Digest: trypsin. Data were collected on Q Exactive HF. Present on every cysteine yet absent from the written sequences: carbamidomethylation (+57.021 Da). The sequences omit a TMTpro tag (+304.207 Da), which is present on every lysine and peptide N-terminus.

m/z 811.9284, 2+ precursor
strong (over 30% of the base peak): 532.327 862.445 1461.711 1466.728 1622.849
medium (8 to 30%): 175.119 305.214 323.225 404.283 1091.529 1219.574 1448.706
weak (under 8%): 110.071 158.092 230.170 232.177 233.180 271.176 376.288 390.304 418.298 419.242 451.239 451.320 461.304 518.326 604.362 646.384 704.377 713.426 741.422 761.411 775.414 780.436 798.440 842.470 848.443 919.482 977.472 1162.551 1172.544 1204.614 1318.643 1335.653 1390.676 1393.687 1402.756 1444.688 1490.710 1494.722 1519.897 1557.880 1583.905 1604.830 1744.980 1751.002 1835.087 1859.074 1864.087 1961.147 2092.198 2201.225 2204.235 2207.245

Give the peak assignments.
1622.849 parent+, 862.445 y8+, 532.327 y4+, 1219.574 y12+, 1091.529 b9+, 175.119 y1+, 404.283 b1+, 305.214 whole tag, 761.411 b5+, 376.288 a1+, 1335.653 b11+, 1204.614 b10+, 1162.551 y11+, 775.414 y7+, 977.472 y9+, 271.176 y2-NH3+, 646.384 b4+, 461.304 b2+, 848.443 b6+, 419.242 y3+, 704.377 y6+, 919.482 b7+, 158.092 y1-NH3+, 518.326 b3+

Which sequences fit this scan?
VGGQDSAGDLMIR
How sure: firm, 99%

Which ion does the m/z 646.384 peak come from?
m/z 646.384 corresponds to b4+, i.e. the first 4 residues (VGGQ), charge 1+.

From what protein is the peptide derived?
Contactin-4 (Cntn4, Q62845), residues 552 to 564.

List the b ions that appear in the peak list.
b1, b2, b3, b4, b5, b6, b7, b9, b10 and b11.